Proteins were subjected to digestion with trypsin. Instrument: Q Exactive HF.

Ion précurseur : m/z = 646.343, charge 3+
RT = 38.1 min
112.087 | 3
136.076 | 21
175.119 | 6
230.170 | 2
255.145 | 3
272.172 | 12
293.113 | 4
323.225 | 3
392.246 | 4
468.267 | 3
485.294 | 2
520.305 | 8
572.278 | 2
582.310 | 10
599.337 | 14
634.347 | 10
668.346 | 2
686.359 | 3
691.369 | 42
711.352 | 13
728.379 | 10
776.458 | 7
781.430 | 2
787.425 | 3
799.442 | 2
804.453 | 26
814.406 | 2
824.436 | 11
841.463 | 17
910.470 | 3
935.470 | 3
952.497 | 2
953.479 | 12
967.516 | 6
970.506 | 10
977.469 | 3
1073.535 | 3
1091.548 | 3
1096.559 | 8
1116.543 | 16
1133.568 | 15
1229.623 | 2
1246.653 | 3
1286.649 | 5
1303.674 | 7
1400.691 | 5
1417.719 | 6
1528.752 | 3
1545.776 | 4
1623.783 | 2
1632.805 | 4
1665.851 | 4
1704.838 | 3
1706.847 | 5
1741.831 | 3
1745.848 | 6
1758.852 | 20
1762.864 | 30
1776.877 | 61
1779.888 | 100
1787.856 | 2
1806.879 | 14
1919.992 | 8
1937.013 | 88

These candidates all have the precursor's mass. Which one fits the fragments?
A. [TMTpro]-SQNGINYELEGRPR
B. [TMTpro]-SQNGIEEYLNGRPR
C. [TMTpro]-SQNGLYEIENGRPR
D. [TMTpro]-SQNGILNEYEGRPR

The answer is [TMTpro]-SQNGLYEIENGRPR, option C.

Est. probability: 0.99
Annotation: [(112.087, "immonium R-NH3"), (136.076, "immonium Y"), (175.119, "y1"), (255.145, "y2-NH3"), (272.172, "y2"), (293.113, "int(YE)"), (392.246, "b1"), (468.267, "y4-NH3"), (485.294, "y4"), (520.305, "b2"), (582.310, "y5-NH3"), (599.337, "y5"), (634.347, "b3"), (691.369, "b4"), (711.352, "y6-NH3"), (728.379, "y6"), (776.458, "a5"), (787.425, "b5-NH3"), (804.453, "b5"), (824.436, "y7-NH3"), (841.463, "y7"), (952.497, "y8-H2O"), (953.479, "y8-NH3"), (967.516, "b6"), (970.506, "y8"), (1096.559, "b7"), (1116.543, "y9-NH3"), (1133.568, "y9"), (1229.623, "y10-NH3"), (1246.653, "y10"), (1286.649, "y11-NH3"), (1303.674, "y11"), (1400.691, "y12-NH3"), (1417.719, "y12"), (1528.752, "y13-NH3"), (1545.776, "y13"), (1665.851, "b12"), (1937.013, "p")]